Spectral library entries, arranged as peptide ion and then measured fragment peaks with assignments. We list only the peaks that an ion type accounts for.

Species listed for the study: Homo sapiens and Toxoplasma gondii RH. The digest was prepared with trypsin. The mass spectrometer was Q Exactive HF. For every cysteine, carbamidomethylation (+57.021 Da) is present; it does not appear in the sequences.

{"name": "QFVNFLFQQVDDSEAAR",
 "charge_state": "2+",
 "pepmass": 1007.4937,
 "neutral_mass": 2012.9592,
 "peakList": {"120.081": [2, "F immonium"],"175.119": [2, "y1"],"214.119": [2, "VN internal"],"248.140": [3, "a2"],"258.123": [1, "b2-H2O"],"276.134": [3, "b2"],"317.192": [2, "y3"],"358.176": [3, "b3-NH3"],"361.189": [1, "FVN internal"],"375.204": [6, "b3"],"429.214": [4, "y4-NH3"],"446.239": [1, "y4"],"472.219": [6, "b4-NH3"],"489.245": [1, "b4"],"533.269": [16, "y5"],"619.288": [17, "b5-NH3"],"648.297": [15, "y6"],"731.378": [4, "b6-H2O"],"763.324": [15, "y7"],"862.396": [19, "y8"],"972.439": [12, "y9-H2O"],"990.455": [25, "y9"],"998.476": [4, "parent-H2O 2+"],"1101.486": [26, "y10-NH3"],"1118.511": [39, "y10"],"1134.583": [5, "b9-H2O"],"1247.567": [5, "y11-H2O"],"1265.581": [100, "y11"],"1378.665": [58, "y12"],"1525.720": [35, "y13"],"1639.761": [38, "y14"],"1738.833": [24, "y15"]}}
Est. probability: 99%

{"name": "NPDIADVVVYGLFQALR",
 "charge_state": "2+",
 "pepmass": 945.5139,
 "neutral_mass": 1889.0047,
 "peakList": {"120.081": [1, "F immonium"],"136.076": [1, "Y immonium"],"175.119": [2, "y1"],"195.077": [2, "b2-NH3"],"212.103": [4, "b2"],"327.133": [4, "b3"],"804.466": [14, "y7"],"967.530": [41, "y8"],"1066.601": [30, "y9"],"1165.673": [100, "y10"],"1264.757": [22, "y11"],"1379.773": [65, "y12"],"1450.824": [37, "y13"]}}
Est. probability: 99%